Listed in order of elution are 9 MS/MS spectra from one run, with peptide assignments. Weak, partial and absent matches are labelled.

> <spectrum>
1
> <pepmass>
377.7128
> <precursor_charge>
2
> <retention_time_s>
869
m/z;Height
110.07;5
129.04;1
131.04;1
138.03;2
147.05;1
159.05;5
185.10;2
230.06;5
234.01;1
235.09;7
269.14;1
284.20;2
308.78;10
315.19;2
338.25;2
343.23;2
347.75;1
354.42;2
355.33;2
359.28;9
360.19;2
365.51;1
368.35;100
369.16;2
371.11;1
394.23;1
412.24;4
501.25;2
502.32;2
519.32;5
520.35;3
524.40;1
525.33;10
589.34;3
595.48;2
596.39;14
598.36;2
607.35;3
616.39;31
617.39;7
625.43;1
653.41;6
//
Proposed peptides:
1. TGAIQEK(+8) [very high]
Mods: a heavy SILAC label on K7
Formula: C25[13C]6H55N7[15N]2O12
Mass error: -0.2 ppm
Backbone bonds with an ion: 5 of 6
Protein match: Elongation factor P (efp, A6QH73)
Order not shown by the fragments: E6-K7
Marked peaks:
precursor-H2O^2	368.35
y5	596.39
y4	525.33
y6	653.41
b3	230.06
b2	159.05
y3	412.24
y2	284.20

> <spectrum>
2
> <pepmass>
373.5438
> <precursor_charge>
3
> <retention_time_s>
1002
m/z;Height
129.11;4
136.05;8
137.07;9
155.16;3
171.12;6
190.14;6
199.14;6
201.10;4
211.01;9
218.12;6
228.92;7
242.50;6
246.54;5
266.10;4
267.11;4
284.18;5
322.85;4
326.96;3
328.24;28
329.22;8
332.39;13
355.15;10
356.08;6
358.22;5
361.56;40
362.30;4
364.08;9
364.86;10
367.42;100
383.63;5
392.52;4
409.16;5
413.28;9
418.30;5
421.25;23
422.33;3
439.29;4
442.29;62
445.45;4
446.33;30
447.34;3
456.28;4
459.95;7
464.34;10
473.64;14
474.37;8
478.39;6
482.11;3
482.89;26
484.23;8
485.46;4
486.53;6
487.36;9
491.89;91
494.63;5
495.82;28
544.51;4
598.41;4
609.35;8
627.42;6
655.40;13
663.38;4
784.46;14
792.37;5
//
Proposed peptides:
1. K(+8)VVEYAHEK(+8) [very high]
Mods: a heavy SILAC label on K1 and a heavy SILAC label on K9
Formula: C38[13C]12H79N9[15N]4O15
Mass error: -0.6 ppm
Backbone bonds with an ion: 8 of 8
Protein match: Fructose-bisphosphate aldolase (fba, P67477)
Order not shown by the fragments: none
Marked peaks:
precursor-H2O^3	367.42
y8^2	491.89
y7^2	442.29
b4-H2O	446.33
y5^2 or y8^3	328.24
b8^2 or y8-H2O^2	482.89
y3	421.25
y6	784.46
y5	655.40
b4	464.34
y1-H2O	137.07
b5-H2O	609.35
imm. Y	136.05
b5	627.42
b7^2	418.30
y2	284.18
y1	155.16
y3 M+1	422.33

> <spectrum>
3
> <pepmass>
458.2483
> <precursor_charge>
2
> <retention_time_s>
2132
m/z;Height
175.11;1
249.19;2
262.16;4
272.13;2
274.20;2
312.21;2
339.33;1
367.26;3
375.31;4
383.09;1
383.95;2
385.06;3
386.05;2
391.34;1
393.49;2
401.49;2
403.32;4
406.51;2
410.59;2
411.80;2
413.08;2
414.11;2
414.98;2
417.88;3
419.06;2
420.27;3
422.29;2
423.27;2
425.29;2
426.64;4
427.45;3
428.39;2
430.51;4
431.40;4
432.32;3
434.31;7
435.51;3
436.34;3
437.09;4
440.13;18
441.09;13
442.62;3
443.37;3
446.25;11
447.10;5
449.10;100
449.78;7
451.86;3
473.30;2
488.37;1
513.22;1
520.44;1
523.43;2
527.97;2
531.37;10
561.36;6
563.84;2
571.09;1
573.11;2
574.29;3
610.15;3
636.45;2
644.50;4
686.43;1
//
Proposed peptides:
1. (+26)-SGTIQEVR [low]
Marked peaks:
precursor-H2O^2	449.10
y4	531.37
y5	644.50
y3	403.32
b4-H2O	367.26
b3	272.13

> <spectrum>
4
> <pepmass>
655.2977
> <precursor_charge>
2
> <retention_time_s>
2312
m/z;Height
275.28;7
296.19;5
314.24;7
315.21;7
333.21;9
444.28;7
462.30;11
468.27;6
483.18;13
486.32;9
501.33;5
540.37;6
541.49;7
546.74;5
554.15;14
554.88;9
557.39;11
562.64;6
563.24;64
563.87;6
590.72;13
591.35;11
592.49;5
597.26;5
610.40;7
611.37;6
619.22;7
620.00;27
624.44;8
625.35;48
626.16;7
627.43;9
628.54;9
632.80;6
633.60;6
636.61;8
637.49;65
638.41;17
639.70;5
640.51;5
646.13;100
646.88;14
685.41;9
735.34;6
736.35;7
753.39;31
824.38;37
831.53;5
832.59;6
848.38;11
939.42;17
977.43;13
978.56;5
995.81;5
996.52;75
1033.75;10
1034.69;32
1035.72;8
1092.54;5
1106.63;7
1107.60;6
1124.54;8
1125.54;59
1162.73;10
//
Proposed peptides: no reliable match

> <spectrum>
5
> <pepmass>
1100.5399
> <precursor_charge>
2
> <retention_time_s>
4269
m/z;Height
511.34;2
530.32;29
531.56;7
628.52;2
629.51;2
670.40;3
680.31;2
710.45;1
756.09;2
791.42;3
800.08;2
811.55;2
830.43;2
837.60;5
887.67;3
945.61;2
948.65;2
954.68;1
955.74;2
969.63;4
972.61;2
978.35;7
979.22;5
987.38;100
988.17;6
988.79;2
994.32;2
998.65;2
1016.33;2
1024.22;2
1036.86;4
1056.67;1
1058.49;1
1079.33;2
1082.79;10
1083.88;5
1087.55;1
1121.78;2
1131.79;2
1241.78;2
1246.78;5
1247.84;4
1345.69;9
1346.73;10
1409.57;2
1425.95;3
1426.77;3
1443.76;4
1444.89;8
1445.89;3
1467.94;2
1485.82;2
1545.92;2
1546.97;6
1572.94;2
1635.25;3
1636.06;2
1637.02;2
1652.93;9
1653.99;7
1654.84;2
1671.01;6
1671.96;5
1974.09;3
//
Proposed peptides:
1. (cam)-GIPGSSVTVVDDEGNSVPANTK [moderate]
Marked peaks:
y20^2	987.38
y5	530.32
b17-H2O	1652.93
y13	1345.69
y14	1444.89
b17	1671.01
b17 M+1	1671.96
b9-H2O	837.60
y12	1246.78
y12 M+1	1247.84
y14-H2O	1426.77
y14 M+1	1445.89
y9	887.67
y15	1545.92
y11	1131.79

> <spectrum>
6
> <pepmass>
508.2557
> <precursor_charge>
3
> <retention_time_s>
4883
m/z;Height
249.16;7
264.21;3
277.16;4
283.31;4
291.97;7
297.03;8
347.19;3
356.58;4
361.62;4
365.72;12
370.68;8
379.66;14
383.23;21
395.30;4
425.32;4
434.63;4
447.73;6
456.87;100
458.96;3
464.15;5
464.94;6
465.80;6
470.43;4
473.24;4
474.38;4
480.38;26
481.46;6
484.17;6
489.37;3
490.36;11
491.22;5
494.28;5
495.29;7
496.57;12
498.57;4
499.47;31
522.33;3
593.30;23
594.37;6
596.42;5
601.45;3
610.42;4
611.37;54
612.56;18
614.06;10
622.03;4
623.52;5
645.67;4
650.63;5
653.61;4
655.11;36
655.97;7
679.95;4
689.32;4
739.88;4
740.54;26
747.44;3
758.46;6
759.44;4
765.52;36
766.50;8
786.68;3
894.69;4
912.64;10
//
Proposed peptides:
1. EHASSVFN(deam)GIGYIK [very high]
Mods: deamidation on N8
Formula: C69H103N17O22
Mass error: -0.7 ppm
Backbone bonds with an ion: 5 of 13
Protein match: FeS assembly protein SufD (sufD, A0A0H3KFA1)
Order not shown by the fragments: E1-S4, S5-V6, N8-G9, G11-K14
Marked peaks:
y8^2	456.87
b6	611.37
y7	765.52
y4	480.38
y7^2	383.23
b6 M+1	612.56
b7^2	379.66
y8	912.64
y7 M+1	766.50
b2-H2O	249.16
y4 M+1	481.46
b7	758.46
b9^2	465.80
b5-H2O	494.28
b4	425.32
b10^2	522.33

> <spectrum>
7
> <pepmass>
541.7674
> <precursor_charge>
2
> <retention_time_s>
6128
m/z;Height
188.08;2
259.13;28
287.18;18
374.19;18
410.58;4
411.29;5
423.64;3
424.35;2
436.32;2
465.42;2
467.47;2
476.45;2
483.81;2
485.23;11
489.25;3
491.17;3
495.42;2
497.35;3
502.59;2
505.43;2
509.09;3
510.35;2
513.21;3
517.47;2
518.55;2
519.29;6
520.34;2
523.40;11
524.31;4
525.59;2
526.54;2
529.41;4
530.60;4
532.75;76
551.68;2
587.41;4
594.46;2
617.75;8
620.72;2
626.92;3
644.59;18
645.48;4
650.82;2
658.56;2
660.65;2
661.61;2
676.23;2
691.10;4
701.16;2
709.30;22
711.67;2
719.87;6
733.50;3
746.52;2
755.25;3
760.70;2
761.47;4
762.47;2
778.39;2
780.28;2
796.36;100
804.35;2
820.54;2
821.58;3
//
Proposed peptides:
1. (+26)-LFSYGDAQR [low]
Marked peaks:
y7	796.36
precursor-H2O^2	532.75
a2	259.13
y6 or b6	709.30
b2	287.18
y3 or b3	374.19
b4-H2O	519.29
y4	489.25
b7	780.28
b4-H2O M+1	520.34

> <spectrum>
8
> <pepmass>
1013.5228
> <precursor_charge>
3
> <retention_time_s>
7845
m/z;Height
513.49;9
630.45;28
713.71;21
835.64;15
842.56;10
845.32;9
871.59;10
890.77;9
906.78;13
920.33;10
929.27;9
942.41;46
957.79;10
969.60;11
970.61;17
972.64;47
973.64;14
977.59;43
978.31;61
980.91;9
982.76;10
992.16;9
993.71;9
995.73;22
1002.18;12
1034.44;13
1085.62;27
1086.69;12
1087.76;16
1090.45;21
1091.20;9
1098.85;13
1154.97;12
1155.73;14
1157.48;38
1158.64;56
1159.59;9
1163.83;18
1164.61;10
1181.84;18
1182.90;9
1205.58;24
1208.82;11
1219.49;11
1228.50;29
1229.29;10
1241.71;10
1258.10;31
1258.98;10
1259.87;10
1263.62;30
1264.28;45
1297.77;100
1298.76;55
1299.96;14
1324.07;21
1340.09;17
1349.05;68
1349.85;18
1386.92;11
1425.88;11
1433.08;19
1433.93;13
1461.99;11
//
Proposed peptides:
1. VDKGLAEEQN(deam)GVQLMKPIDNLDNLLDR [high]
Mods: deamidation on N10
Formula: C129H216N36O46S
Mass error: +2.5 ppm
Backbone bonds with an ion: 18 of 26
Protein match: Fructose-bisphosphate aldolase class 1 (fda, A6QK93)
Order not shown by the fragments: G4-L5, G11-V12, L14-M15, N20-D22, N23-D26
Marked peaks:
y11	1297.77
y24^2	1349.05
y11 M+1	1298.76
y8	972.64
y25^3	942.41
y17^2	977.59
y22^2	1263.62
y21^2	1228.50
y5	630.45
b10	1085.62
b26^2	1433.08
y20^2	1163.83
b9	970.61
y9	1087.76
y14^2	835.64
y8 M+1	973.64
b10 M+1	1086.69
y12	1425.88
b17^2	920.33
b16^2	871.59
b8	842.56
b12	1241.71
y26^3	980.91
b5	513.49

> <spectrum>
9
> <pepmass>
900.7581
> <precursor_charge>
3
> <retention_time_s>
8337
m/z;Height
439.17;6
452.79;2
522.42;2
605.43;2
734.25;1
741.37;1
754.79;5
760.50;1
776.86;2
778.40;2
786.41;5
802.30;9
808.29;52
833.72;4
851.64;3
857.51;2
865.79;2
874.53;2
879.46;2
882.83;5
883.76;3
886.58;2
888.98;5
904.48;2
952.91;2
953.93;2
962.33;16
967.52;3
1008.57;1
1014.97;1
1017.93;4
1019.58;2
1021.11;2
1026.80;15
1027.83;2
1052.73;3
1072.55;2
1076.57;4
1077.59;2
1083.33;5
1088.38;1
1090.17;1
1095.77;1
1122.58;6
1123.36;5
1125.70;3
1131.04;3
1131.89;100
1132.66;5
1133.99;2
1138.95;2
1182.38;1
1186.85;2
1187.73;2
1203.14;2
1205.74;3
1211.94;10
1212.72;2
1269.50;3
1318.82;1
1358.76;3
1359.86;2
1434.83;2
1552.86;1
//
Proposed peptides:
1. YDC(cam)PLETGVIAYLEGN(deam)GSHTIAYR [very high]
Mods: carbamidomethylation on C3 and deamidation on N16
Formula: C119H178N30O40S
Mass error: -0.5 ppm
Backbone bonds with an ion: 10 of 23
Protein match: Uncharacterized hydrolase SAV1398 (SAV1398, Q99U87)
Order not shown by the fragments: E6-V9, A11-L13, N16-R24
Marked peaks:
y21^2	1131.89
y22^3	808.29
y18^2 or b18-H2O^2	962.33
y19^2	1026.80
y22^2	1211.94
y22-H2O^3	802.30
b3	439.17
y21-H2O^2	1122.58
y20^2	1083.33
y15^2	833.72
y10	1076.57
y23^2	1269.50
y11	1205.74
y8-H2O	886.58
y14^2	776.86
y9	1019.58
y10 M+1	1077.59

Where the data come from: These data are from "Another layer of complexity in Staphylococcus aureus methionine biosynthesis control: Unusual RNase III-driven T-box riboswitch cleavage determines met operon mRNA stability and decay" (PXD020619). The sample analysed here came from Staphylococcus aureus subsp. aureus str. Newman. The sample was digested using trypsin. Fragmentation = CID. Low-resolution MS/MS; allow 0.5 m/z on fragment masses.